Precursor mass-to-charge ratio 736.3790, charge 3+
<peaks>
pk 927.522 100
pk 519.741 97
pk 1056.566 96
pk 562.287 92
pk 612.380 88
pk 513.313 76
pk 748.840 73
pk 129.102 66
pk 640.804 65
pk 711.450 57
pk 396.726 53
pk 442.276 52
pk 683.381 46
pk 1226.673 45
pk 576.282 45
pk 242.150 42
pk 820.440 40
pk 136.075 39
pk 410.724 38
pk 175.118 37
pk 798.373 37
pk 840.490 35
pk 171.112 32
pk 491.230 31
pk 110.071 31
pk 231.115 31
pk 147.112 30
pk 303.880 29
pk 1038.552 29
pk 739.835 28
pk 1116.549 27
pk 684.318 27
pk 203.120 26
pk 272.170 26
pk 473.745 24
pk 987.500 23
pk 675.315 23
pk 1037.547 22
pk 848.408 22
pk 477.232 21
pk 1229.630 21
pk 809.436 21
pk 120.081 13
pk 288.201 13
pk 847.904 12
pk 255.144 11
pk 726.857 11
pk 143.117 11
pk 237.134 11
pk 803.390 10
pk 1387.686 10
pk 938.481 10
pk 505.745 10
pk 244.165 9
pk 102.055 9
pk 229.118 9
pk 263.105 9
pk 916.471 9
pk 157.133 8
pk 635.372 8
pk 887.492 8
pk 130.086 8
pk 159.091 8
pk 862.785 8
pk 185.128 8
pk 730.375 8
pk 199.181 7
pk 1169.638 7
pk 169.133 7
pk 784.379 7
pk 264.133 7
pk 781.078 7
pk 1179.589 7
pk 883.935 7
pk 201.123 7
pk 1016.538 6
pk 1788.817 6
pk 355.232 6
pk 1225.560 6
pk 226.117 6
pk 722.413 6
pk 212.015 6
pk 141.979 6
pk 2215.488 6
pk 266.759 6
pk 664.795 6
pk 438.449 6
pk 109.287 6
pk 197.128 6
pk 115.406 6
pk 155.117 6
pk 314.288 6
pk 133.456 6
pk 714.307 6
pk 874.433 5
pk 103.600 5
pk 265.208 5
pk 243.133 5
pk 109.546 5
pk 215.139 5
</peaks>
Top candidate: ILRGQ[Deamidated]DHC[Carbamidomethyl]GIESEVVAGIPR 0.35; else something unlisted 0.65
Measured neutral mass: 2206.115 Da
Labelled peaks: 175.118 is y1, 272.170 is y2, 442.276 is y4, 513.313 is y5, 612.380 is y6, 711.450 is y7, 840.490 is y8, 927.522 is y9, 1056.566 is y10, 1169.638 is y11, 1226.673 is y12, 491.230 is b8++, 519.741 is b9++, 576.282 is b10++, 640.804 is b11++, 684.318 is b12++, 748.840 is b13++, 798.373 is b14++, 847.904 is b15++, 255.144 is y2-NH3, 1038.552 is y10-H2O, 675.315 is b12-H2O++, 739.835 is b13-H2O++, 199.181 is a2, 730.375 is precursor-H2O+++, 143.117 is internal GI-CO, 171.112 is internal GI, 201.123 is internal EV-CO, 215.139 is internal IE-CO, 229.118 is internal EV, 242.150 is internal AGI, 243.133 is internal IE, 102.055 is Imm-E, 110.071 is Imm-H, 848.408 is b15++ iso1

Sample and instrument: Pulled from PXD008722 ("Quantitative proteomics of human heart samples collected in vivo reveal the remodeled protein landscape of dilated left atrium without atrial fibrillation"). In terms of species, the sample is from Homo sapiens. Sample details: material: right atrium biopsy; clinical group: mitral valve regurgitation; fraction: 12. Enzymatic digestion was performed using trypsin. Tandem mass spectra were obtained on Q Exactive by means of HCD fragmentation.